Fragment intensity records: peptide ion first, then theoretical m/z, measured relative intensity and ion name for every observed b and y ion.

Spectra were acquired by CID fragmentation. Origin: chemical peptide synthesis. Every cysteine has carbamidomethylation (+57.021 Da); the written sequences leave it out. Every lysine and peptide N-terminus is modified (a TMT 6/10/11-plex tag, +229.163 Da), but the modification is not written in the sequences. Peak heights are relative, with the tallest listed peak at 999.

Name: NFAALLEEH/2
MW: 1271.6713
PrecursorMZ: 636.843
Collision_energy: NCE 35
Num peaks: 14
285.119 100 y2
344.213 50 b1
356.187 10 y6²⁺
414.162 120 y3
491.282 60 b2
527.246 160 y4
562.319 240 b3
711.367 40 y6
746.440 539 b5
782.404 40 y7
859.524 410 b6
929.473 160 y8
988.567 549 b7
1117.609 999 b8

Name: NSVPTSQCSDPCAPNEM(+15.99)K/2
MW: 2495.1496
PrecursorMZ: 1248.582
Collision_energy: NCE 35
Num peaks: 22
431.245 74 b2
530.314 204 b3
728.414 19 b5
815.446 19 b6
863.449 130 y5
934.487 37 y6
935.403 19 y14²⁺
943.505 37 b7
983.929 55 y15²⁺
1103.535 19 b8
1190.567 92 b9
1191.570 888 y8
1305.594 999 b10
1306.597 426 y9
1393.629 19 y10
1553.660 37 y11
1562.678 37 b12
1633.715 111 b13
1681.718 19 y12
1768.750 19 y13
1966.851 185 y15
1973.853 37 b16

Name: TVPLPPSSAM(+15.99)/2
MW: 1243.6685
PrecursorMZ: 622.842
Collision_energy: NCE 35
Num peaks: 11
237.090 20 y2
324.122 30 y3
430.286 150 b2
508.207 70 y5
605.260 999 y6
640.423 839 b4
737.476 40 b5
815.397 120 y8
921.561 50 b7
1008.593 50 b8
1079.630 100 b9

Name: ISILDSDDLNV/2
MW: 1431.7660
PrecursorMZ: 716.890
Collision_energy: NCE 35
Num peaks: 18
232.129 178 y2
343.254 466 b1
345.213 67 y3
430.286 89 b2
460.240 22 y4
543.370 444 b3
575.267 44 y5
656.454 755 b4
662.299 133 y6
771.481 466 b5
777.326 133 y7
858.513 244 b6
890.410 89 y8
973.540 289 b7
1088.567 955 b8
1090.526 67 y10
1201.651 999 b9
1315.694 44 b10

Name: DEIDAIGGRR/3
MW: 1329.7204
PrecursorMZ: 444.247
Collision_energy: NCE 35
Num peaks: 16
175.119 70 y1
223.135 30 y4²⁺
279.677 60 y5²⁺
315.196 999 y6²⁺
345.197 40 b1
372.709 30 y7²⁺
388.242 30 y3
429.251 180 y8²⁺
474.240 80 b2
493.773 40 y9²⁺
558.347 20 y5
578.812 60 b9²⁺
587.324 170 b3
629.384 10 y6
702.351 430 b4
773.388 140 b5

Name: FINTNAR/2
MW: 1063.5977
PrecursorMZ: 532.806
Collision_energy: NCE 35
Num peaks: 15
175.119 370 y1
231.127 70 y4²⁺
246.156 170 y2
288.148 20 y5²⁺
344.690 130 y6²⁺
360.199 40 y3
377.239 699 b1
461.247 260 y4
490.323 819 b2
575.290 589 y5
604.366 789 b3
688.374 999 y6
705.413 460 b4
819.456 709 b5
890.493 869 b6

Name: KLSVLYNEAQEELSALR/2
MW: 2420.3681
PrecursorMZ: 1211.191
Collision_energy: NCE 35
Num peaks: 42
359.240 10 y3
446.272 50 y4
508.772 20 y9²⁺
559.356 549 y5
587.428 999 b1
630.315 10 y11²⁺
688.399 350 y6
700.512 410 b2
703.426 190 b8²⁺
738.945 110 b9²⁺
768.389 50 y13²⁺
787.544 529 b3
802.974 360 b10²⁺
817.441 150 y7
817.923 50 y14²⁺
861.439 30 y15²⁺
867.496 330 b11²⁺
886.613 519 b4
917.981 110 y16²⁺
932.017 609 b12²⁺
945.500 130 y8
988.559 150 b13²⁺
999.697 739 b5
1016.537 789 y9
1032.075 130 b14²⁺
1067.593 370 b15²⁺
1124.135 290 b16²⁺
1145.580 430 y10
1162.760 589 b6
1259.623 390 y11
1276.803 390 b7
1405.846 539 b8
1422.686 709 y12
1476.883 260 b9
1535.770 719 y13
1604.941 120 b10
1634.838 280 y14
1721.870 519 y15
1733.984 230 b11
1834.954 629 y16
1863.026 310 b12
1976.110 80 b13

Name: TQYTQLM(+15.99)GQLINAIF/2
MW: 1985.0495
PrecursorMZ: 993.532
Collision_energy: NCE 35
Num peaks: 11
622.340 200 b3
723.387 200 b4
851.446 400 b5
875.499 200 y8
964.530 400 b6
1022.534 200 y9
1111.566 600 b7
1135.618 200 y10
1296.646 600 b9
1409.730 400 b10
1522.814 999 b11

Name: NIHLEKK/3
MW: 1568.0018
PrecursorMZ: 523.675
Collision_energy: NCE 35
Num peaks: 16
297.682 10 b3²⁺
344.213 100 b1
367.270 90 y2²⁺
376.276 90 y1
431.792 70 y3²⁺
457.297 90 b2
488.334 150 y4²⁺
556.863 170 y5²⁺
594.356 60 b3
597.374 60 b6²⁺
613.405 100 y6²⁺
707.440 999 b4
733.534 20 y2
836.483 50 b5
862.576 20 y3
975.660 10 y4

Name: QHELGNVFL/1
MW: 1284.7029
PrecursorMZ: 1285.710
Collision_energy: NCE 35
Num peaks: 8
495.288 100 b2
624.330 270 b3
737.414 250 b4
794.436 100 b5
908.479 579 b6
928.489 150 y8
1007.547 999 b7
1154.616 669 b8

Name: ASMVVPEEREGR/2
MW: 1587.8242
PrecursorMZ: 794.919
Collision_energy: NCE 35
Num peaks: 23
232.140 14 y2
301.207 42 b1
361.183 83 y3
388.239 69 b2
517.284 55 y4
519.280 111 b3
614.831 28 b9²⁺
618.348 319 b4
644.819 28 y11²⁺
646.327 153 y5
679.353 69 b10²⁺
707.864 153 b11²⁺
717.417 999 b5
775.369 28 y6
872.422 194 y7
943.512 208 b7
971.490 55 y8
1070.559 42 y9
1072.555 97 b8
1228.656 28 b9
1288.631 28 y11
1357.698 69 b10
1414.720 55 b11